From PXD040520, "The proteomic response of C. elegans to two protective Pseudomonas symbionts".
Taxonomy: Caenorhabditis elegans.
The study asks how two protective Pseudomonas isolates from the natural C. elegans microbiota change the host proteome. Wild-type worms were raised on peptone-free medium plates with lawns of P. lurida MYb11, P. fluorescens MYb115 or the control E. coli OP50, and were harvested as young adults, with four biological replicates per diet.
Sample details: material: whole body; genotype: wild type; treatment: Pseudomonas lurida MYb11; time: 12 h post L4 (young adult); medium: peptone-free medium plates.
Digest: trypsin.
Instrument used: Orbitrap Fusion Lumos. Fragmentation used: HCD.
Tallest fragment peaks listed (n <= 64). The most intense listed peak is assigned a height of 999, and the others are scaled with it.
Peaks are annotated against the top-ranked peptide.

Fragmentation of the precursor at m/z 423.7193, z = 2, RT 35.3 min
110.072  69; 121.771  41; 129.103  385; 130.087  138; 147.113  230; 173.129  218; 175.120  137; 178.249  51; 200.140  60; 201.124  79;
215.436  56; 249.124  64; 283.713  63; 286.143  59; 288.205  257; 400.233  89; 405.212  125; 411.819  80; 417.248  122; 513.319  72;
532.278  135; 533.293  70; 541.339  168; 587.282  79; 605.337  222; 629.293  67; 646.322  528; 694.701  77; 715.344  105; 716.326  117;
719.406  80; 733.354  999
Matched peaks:
ion	m/z
y(1)	175.12
y(2)	288.21
y(3)	417.25
y(4)	532.28
y(5)	646.32
y(6)	733.35
b(2)	201.12
y(5)-NH3	629.29
y(6)-H2O	715.34
y(6)-NH3	716.33
a(2)	173.13
Possible peptides:
1. LSNDEIR, near certain, 98%
Precursor error: -0.3 ppm; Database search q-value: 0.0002; Measured neutral mass: 845.424 Da; Order taken from the database: none